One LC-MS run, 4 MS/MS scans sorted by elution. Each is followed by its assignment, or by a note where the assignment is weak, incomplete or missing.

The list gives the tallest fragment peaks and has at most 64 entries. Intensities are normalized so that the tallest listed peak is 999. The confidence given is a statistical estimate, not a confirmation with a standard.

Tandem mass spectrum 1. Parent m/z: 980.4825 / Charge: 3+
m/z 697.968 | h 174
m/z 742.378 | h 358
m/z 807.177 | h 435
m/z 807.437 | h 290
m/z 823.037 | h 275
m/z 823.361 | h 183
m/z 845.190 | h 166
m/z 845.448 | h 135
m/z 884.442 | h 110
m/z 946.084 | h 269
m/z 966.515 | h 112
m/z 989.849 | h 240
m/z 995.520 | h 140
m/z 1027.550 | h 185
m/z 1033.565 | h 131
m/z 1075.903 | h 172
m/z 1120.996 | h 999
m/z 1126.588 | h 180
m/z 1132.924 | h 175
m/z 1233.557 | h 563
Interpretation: not identified

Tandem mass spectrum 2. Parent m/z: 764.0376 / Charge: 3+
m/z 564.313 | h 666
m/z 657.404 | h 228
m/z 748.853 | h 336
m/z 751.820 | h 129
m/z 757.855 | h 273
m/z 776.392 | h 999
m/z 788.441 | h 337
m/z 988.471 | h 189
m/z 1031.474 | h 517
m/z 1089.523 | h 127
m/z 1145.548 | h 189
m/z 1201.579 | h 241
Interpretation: (tmtpro)-C(cam)VPDPDTGLY(ph)MLQLAGR (confidence 0.90)
Mass error: +2.2 ppm
Labelled peaks:
* 564.31 = b2+
* 657.40 = y6+
* 748.85 = y13-H2O++
* 757.86 = y13++
* 776.39 = b4+
* 788.44 = y7+
* 988.47 = b6+
* 1031.47 = y8+
* 1089.52 = b7+
* 1145.55 = precursor++
* 1201.58 = y10+

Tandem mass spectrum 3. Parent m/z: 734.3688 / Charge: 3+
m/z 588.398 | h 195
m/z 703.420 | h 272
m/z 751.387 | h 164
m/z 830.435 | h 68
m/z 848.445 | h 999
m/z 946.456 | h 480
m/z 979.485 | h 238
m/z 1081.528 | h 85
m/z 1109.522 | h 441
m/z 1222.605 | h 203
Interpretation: (tmtpro)-GLIDY(ph)YLMPSLSTTSR (confidence 0.85)
Mass error: +1.5 ppm
Labelled peaks:
* 588.40 = b3+
* 703.42 = b4+
* 751.39 = y7+
* 830.44 = y8-H2O+
* 848.45 = y8+
* 946.46 = b5+
* 979.49 = y9+
* 1081.53 = a6+
* 1109.52 = b6+
* 1222.61 = b7+

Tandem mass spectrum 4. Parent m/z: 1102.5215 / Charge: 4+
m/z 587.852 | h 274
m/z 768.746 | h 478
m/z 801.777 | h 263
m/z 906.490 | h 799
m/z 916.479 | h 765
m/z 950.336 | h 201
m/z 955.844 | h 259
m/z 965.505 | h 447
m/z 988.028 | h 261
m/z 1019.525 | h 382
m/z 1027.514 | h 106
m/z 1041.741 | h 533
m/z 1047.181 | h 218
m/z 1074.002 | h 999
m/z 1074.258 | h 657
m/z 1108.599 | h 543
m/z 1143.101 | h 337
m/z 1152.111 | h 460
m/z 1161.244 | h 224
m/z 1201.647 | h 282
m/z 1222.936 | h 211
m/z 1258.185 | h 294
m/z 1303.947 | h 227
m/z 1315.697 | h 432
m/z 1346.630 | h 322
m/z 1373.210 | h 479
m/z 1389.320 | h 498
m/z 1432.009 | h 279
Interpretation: none found

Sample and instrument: Source species: Homo sapiens. Conditions of this sample: strain: Cuto28 (ROS1 fusion lung adenocarcinoma cell line); material: cells. The proteins underwent trypsin digestion. Acquisition instrument: Q Exactive.